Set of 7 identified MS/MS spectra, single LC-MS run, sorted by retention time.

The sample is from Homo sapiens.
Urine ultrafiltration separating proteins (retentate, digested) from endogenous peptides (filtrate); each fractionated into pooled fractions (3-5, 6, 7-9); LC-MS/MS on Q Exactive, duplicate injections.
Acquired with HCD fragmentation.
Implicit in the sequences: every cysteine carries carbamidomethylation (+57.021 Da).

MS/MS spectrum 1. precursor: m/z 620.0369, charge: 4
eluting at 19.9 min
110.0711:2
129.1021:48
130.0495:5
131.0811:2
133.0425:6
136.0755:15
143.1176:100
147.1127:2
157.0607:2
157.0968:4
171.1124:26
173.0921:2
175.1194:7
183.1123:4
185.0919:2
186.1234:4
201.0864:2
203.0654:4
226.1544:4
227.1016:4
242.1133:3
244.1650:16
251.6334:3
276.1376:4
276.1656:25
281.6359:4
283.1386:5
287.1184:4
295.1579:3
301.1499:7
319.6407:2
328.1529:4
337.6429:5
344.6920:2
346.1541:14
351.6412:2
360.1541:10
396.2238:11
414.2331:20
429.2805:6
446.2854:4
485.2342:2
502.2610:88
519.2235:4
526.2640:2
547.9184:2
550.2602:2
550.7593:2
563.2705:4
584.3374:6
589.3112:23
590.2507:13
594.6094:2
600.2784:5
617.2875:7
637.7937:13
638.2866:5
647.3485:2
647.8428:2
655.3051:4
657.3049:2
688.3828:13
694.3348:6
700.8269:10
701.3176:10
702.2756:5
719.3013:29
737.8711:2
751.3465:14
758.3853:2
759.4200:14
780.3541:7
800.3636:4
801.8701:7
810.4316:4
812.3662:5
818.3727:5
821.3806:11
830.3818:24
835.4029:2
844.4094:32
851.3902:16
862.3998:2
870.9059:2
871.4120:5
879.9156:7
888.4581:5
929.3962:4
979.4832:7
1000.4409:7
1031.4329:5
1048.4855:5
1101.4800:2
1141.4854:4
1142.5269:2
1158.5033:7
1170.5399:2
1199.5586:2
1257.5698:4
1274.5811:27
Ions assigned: 175.1194: y1 | 276.1656: y2 | 502.2610: y4 | 251.6334: y4++ | 617.2875: y5 | 780.3541: y6 | 851.3902: y7 | 979.4832: y8 | 1142.5269: y9 | 1199.5586: y10 | 600.2784: y10++ | 657.3049: y11++ | 700.8269: y12++ | 751.3465: y13++ | 801.8701: y14++ | 830.3818: y15++ | 879.9156: y16++ | 276.1376: b2 | 519.2235: b4 | 590.2507: b5 | 719.3013: b6 | 360.1541: b6++ | 818.3727: b7 | 1101.4800: b20++ | 485.2342: y4-NH3 | 563.2705: y9-NH3++ | 821.3806: y15-H2O++ | 870.9059: y16-H2O++ | 871.4120: y16-NH3++ | 526.2640: b5-CH4SO | 287.1184: b5-NH3++ | 655.3051: b6-CH4SO | 702.2756: b6-NH3 | 351.6412: b6-NH3++ | 800.3636: b7-H2O | 136.0755: imm(Y)
Call: M[Oxidation]KENAEVGTTSNGYKAYDPETR (99%)
Modified residues: oxidation on M1
Intensity explained: 39%
From protein: Desmocollin-2 (DSC2, Q02487)
Observed mass: 2476.118 Da

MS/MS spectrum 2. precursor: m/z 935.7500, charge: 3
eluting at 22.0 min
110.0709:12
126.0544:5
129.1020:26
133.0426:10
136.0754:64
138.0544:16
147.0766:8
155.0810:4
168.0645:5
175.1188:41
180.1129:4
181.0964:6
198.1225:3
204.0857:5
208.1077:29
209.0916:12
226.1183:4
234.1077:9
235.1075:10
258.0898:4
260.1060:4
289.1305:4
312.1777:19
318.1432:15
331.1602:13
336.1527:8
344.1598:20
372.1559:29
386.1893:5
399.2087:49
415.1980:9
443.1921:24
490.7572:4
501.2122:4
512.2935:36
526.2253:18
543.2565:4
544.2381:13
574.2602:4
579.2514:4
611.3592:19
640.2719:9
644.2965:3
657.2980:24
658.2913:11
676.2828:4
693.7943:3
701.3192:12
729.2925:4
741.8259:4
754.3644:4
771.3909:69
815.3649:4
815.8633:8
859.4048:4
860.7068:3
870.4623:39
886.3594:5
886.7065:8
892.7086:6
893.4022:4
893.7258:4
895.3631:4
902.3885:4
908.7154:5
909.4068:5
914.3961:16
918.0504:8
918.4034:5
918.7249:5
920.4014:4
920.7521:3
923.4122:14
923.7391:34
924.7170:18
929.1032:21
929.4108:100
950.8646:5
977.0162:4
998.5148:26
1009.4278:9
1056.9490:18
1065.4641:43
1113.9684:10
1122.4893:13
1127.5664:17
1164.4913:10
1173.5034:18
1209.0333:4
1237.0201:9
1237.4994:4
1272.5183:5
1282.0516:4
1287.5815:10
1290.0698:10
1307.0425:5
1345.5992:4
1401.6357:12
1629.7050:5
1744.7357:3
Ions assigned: 175.1188: y1 | 312.1777: y2 | 399.2087: y3 | 512.2935: y4 | 611.3592: y5 | 771.3909: y6 | 870.4623: y7 | 998.5148: y8 | 1127.5664: y9 | 1287.5815: y10 | 644.2965: y10++ | 1401.6357: y12 | 701.3192: y12++ | 1629.7050: y14 | 815.3649: y14++ | 1744.7357: y15 | 1065.4641: y18++ | 1122.4893: y19++ | 1290.0698: y22++ | 226.1183: b2 | 490.7572: y8-H2O++ | 1056.9490: y18-NH3++ | 1113.9684: y19-NH3++ | 1164.4913: y20-NH3++ | 208.1077: b2-H2O | 209.0916: b2-NH3 | 372.1559: b3-NH3 | 443.1921: b4-NH3 | 543.2565: b5-H2O | 544.2381: b5-NH3 | 657.2980: b6-H2O | 658.2913: b6-NH3 | 579.2514: b10-H2O++ | 1272.5183: b11-NH3 | 693.7943: b12-NH3++ | 1307.0425: b23-NH3++ | 198.1225: a2 | 929.4108: p-H2O+++ | 235.1075: internal-YA | 258.0898: internal-PC | 260.1060: internal-VC | 289.1305: internal-CK | 318.1432: internal-YAT-H2O | 336.1527: internal-YAT | 501.2122: internal-PCKD | 729.2925: internal-PCKDNN | 110.0709: imm(H) | 133.0426: imm(C(cam)) | 136.0754: imm(Y) | 815.8633: y14++ 13C
Call: QPYATNPCKDNNGGCEQVCVLSHR selected as M+1 (90%)
Modified residues: only the fixed ones
Intensity explained: 68%
From protein: Low-density lipoprotein receptor-related protein 2 (LRP2, P98164)
Observed mass: 2804.228 Da (M+1 peak)

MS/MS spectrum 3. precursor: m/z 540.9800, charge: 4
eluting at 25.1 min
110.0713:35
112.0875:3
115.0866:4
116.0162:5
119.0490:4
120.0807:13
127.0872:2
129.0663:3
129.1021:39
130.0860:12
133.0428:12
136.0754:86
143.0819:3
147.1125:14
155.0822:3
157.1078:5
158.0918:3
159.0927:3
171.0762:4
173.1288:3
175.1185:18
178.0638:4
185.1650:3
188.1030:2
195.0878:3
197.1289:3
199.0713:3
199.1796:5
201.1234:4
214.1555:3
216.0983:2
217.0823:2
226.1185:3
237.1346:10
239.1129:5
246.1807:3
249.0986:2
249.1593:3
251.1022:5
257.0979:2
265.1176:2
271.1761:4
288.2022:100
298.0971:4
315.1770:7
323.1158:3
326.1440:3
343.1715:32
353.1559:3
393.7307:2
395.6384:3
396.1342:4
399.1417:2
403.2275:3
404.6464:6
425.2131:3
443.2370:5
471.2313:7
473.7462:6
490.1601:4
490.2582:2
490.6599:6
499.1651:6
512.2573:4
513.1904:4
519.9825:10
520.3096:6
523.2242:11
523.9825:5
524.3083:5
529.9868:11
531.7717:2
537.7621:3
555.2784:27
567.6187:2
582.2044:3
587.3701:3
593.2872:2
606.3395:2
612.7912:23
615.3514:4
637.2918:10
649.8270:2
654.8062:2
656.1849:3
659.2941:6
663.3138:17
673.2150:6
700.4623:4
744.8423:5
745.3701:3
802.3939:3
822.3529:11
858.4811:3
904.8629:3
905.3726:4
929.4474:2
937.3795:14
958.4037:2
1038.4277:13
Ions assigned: 175.1185: y1 | 288.2022: y2 | 403.2275: y3 | 393.7307: y6++ | 473.7462: y7++ | 555.2784: y8++ | 612.7912: y9++ | 663.3138: y10++ | 744.8423: y11++ | 216.0983: b2 | 353.1559: b3 | 513.1904: b4 | 257.0979: b4++ | 673.2150: b5 | 157.1078: y1-H2O | 158.0918: y1-NH3 | 271.1761: y2-NH3 | 654.8062: y10-NH3++ | 199.0713: b2-NH3 | 656.1849: b5-NH3 | 188.1030: a2 | 217.0823: internal-TD | 239.1129: internal-TH | 265.1176: internal-YT | 298.0971: internal-HC | 399.1417: internal-THC | 110.0713: imm(H) | 112.0875: imm(R-NH3) | 133.0428: imm(C(cam)) | 136.0754: imm(Y)
Call: NTHCCYTDYCNRIDLR (99%)
Modified residues: only the fixed ones
Intensity explained: 49%
From protein: Activin receptor type-1B (ACVR1B, P36896)
Observed mass: 2159.891 Da

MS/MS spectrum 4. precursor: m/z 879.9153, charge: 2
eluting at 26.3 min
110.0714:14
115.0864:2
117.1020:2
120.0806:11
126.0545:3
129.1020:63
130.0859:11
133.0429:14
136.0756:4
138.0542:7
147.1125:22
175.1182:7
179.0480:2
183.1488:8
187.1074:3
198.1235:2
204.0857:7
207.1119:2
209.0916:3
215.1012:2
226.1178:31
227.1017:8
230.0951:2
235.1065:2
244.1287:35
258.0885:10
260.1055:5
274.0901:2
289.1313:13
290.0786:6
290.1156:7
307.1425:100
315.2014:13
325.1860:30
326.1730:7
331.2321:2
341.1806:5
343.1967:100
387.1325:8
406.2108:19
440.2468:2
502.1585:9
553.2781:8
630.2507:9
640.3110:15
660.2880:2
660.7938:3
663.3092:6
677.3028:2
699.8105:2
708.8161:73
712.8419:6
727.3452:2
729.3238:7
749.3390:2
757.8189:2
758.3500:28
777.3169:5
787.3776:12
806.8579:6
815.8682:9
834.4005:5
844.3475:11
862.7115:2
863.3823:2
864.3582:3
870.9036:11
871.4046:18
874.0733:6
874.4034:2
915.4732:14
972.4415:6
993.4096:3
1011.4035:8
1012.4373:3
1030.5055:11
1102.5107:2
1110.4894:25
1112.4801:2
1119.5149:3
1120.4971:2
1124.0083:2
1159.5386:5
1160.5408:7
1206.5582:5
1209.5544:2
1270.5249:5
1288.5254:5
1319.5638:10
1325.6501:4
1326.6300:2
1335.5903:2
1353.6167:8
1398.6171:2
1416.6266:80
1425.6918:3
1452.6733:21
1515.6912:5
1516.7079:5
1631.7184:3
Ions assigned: 147.1125: y1 | 307.1425: y2 | 406.2108: y3 | 553.2781: y4 | 640.3110: y5 | 787.3776: y6 | 915.4732: y7 | 1030.5055: y8 | 1159.5386: y9 | 1319.5638: y10 | 660.2880: y10++ | 1416.6266: y11 | 708.8161: y11++ | 1515.6912: y12 | 758.3500: y12++ | 815.8682: y13++ | 244.1287: b2 | 343.1967: b3 | 440.2468: b4 | 729.3238: b6 | 844.3475: b7 | 972.4415: b8 | 1119.5149: b9 | 1353.6167: b11 | 677.3028: b11++ | 1452.6733: b12 | 806.8579: b13++ | 129.1020: y1-H2O | 130.0859: y1-NH3 | 289.1313: y2-H2O | 290.1156: y2-NH3 | 1398.6171: y11-H2O | 699.8105: y11-H2O++ | 749.3390: y12-H2O++ | 226.1178: b2-H2O | 227.1017: b2-NH3 | 325.1860: b3-H2O | 326.1730: b3-NH3 | 1335.5903: b11-H2O | 315.2014: a3 | 870.9036: p-H2O++ | 871.4046: p-NH3++ | 187.1074: internal-DV-CO | 207.1119: internal-FS-CO | 215.1012: internal-DV | 230.0951: internal-PC-CO | 235.1065: internal-FS | 258.0885: internal-PC | 260.1055: internal-VC | 290.0786: internal-CE | 387.1325: internal-PCE | 502.1585: internal-PCED | 630.2507: internal-PCEDK | 777.3169: internal-PCEDKF | 120.0806: imm(F) | 133.0429: imm(C(cam)) | 660.7938: y10++ 13C | 1160.5408: y9 13C
Call: KDVPCEDKFSFVCK (99%)
Modified residues: only the fixed ones
Intensity explained: 83%
From protein: Lithostathine-1-alpha (REG1A, P05451)
Observed mass: 1757.816 Da

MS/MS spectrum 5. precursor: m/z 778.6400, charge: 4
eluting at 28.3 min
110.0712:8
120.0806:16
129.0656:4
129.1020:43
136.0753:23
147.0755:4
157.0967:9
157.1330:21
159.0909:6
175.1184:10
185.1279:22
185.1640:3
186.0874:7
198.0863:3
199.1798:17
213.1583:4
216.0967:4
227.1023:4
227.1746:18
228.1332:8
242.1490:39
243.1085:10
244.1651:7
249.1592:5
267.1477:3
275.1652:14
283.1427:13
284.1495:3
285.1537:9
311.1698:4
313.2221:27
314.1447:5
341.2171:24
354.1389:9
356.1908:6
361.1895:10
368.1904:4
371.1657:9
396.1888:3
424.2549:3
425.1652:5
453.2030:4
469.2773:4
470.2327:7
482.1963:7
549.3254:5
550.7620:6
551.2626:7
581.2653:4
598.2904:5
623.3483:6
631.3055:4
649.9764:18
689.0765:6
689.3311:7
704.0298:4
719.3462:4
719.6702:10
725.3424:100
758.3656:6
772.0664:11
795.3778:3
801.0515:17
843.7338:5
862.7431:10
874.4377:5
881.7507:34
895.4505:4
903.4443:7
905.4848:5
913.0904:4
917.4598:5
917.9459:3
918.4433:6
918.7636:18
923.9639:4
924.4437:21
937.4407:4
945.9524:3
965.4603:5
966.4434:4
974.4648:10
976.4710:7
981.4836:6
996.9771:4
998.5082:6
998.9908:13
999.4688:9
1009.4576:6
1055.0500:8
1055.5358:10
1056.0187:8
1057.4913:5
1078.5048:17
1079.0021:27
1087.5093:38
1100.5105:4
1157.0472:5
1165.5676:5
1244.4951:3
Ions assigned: 175.1184: y1 | 549.3254: y4 | 275.1652: y4++ | 361.1895: y6++ | 795.3778: y13++ | 945.9524: y16++ | 974.4648: y17++ | 649.9764: y17+++ | 1087.5093: y19++ | 725.3424: y19+++ | 758.3656: y20+++ | 801.0515: y22+++ | 843.7338: y23+++ | 862.7431: y24+++ | 881.7507: y25+++ | 924.4437: y26+++ | 976.4710: y28+++ | 185.1279: b2 | 242.1490: b3 | 341.2171: b4 | 469.2773: b5 | 937.4407: y16-NH3++ | 965.4603: y17-H2O++ | 1078.5048: y19-H2O++ | 1079.0021: y19-NH3++ | 1157.0472: y21-NH3++ | 157.1330: a2 | 313.2221: a4 | 129.0656: internal-AG | 129.1020: internal-GV-CO | 157.0967: internal-GV | 186.0874: internal-QG | 227.1023: internal-PE | 228.1332: internal-VQ | 243.1085: internal-QGG | 285.1537: internal-GVQ | 314.1447: internal-GGQA | 356.1908: internal-QAGV | 371.1657: internal-QGGQ | 120.0806: imm(F)
Call: ALGVQGGQAGVPEGPGFCPQRTPEGDRAFR (90%)
Modified residues: only the fixed ones
Intensity explained: 62%
From protein: Collagen alpha-3(V) chain (COL5A3, P25940)
Observed mass: 3110.531 Da

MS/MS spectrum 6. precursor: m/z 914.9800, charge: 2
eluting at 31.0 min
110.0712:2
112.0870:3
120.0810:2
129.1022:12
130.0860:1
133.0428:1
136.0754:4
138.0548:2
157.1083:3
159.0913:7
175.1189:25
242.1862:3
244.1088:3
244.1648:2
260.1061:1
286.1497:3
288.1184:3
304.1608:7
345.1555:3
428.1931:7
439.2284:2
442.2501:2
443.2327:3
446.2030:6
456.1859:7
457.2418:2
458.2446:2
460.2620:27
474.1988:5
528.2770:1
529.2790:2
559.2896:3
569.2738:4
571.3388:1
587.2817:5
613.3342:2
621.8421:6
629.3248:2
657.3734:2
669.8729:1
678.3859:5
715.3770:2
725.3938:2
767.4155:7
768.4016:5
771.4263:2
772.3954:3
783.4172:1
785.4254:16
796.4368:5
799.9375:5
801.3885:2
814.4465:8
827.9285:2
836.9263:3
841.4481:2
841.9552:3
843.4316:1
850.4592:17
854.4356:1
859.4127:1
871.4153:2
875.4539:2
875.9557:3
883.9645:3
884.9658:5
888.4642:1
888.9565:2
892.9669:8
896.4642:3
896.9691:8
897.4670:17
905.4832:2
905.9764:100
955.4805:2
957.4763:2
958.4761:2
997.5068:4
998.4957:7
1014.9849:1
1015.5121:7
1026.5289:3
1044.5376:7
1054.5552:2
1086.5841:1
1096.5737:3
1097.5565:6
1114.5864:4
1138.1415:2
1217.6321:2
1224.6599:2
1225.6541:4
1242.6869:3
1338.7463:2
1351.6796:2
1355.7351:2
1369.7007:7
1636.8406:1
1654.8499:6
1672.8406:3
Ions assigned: 175.1189: y1 | 304.1608: y2 | 460.2620: y3 | 785.4254: y6 | 1015.5121: y8 | 1114.5864: y9 | 1242.6869: y10 | 621.8421: y10++ | 678.3859: y11++ | 771.4263: y12++ | 799.9375: y13++ | 850.4592: y14++ | 288.1184: b3 | 474.1988: b4 | 587.2817: b5 | 715.3770: b6 | 814.4465: b7 | 1044.5376: b9 | 1369.7007: b12 | 1654.8499: b14 | 827.9285: b14++ | 157.1083: y1-H2O | 286.1497: y2-H2O | 442.2501: y3-H2O | 443.2327: y3-NH3 | 767.4155: y6-H2O | 768.4016: y6-NH3 | 896.4642: y7-H2O | 997.5068: y8-H2O | 998.4957: y8-NH3 | 1096.5737: y9-H2O | 1097.5565: y9-NH3 | 1224.6599: y10-H2O | 1225.6541: y10-NH3 | 613.3342: y10-NH3++ | 1338.7463: y11-NH3 | 669.8729: y11-NH3++ | 841.4481: y14-H2O++ | 456.1859: b4-H2O | 569.2738: b5-H2O | 796.4368: b7-H2O | 1026.5289: b9-H2O | 1351.6796: b12-H2O | 1636.8406: b14-H2O | 446.2030: a4 | 559.2896: a5 | 905.9764: p-H2O++ | 242.1862: internal-LK | 244.1088: internal-GW | 345.1555: internal-TGW | 112.0870: imm(R-NH3) | 159.0913: imm(W) | 841.9552: y14-H2O++ 13C
Call: ETGWLKVTEPLDRER (99%)
Modified residues: none
Intensity explained: 74%
From protein: Cadherin-1 (CDH1, P12830)
Observed mass: 1827.945 Da

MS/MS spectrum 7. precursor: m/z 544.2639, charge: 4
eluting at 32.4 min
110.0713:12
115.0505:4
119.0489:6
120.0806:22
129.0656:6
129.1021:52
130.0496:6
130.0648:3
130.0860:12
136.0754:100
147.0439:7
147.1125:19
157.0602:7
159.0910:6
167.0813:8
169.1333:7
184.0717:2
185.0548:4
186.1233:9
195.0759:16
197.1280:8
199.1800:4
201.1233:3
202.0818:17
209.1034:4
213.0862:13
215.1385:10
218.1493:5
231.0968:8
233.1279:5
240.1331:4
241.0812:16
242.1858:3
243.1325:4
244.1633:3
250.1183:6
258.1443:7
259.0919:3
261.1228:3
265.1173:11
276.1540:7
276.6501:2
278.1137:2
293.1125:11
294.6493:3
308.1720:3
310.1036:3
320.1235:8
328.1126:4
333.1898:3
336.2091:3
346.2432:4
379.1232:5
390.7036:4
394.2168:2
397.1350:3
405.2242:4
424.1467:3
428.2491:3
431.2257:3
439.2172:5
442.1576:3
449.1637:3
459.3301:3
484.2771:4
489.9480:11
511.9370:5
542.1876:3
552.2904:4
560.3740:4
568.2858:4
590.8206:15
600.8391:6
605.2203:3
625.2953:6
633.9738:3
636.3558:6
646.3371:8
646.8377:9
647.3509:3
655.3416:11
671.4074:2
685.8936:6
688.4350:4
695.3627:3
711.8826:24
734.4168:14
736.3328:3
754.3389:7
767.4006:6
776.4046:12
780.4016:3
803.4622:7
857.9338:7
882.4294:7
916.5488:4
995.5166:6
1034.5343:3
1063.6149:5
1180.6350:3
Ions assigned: 147.1125: y1 | 276.1540: y2 | 439.2172: y3 | 625.2953: y4 | 754.3389: y5 | 882.4294: y6 | 995.5166: y7 | 1180.6350: y9 | 590.8206: y9++ | 394.2168: y9+++ | 655.3416: y10++ | 711.8826: y11++ | 776.4046: y12++ | 857.9338: y13++ | 259.0919: b2 | 129.1021: y1-H2O | 130.0860: y1-NH3 | 258.1443: y2-H2O | 736.3328: y5-H2O | 646.3371: y10-H2O++ | 767.4006: y12-H2O++ | 241.0812: b2-H2O | 328.1126: b3-H2O | 442.1576: b4-H2O | 605.2203: b5-H2O | 231.0968: a2 | 184.0717: internal-SN-H2O | 186.1233: internal-GK | 202.0818: internal-SN | 215.1385: internal-EL-CO | 242.1858: internal-KI | 243.1325: internal-EL | 250.1183: internal-NY-CO | 265.1173: internal-YE-CO | 278.1137: internal-NY | 293.1125: internal-YE | 428.2491: internal-LEGK | 136.0754: imm(Y) | 159.0910: imm(W) | 646.8377: y10-H2O++ 13C
Call: EESNYELEGKIKEWYEK (99%)
Modified residues: none
Intensity explained: 59%
From protein: Keratin, type I cytoskeletal 10 (KRT10, P13645)
Observed mass: 2173.026 Da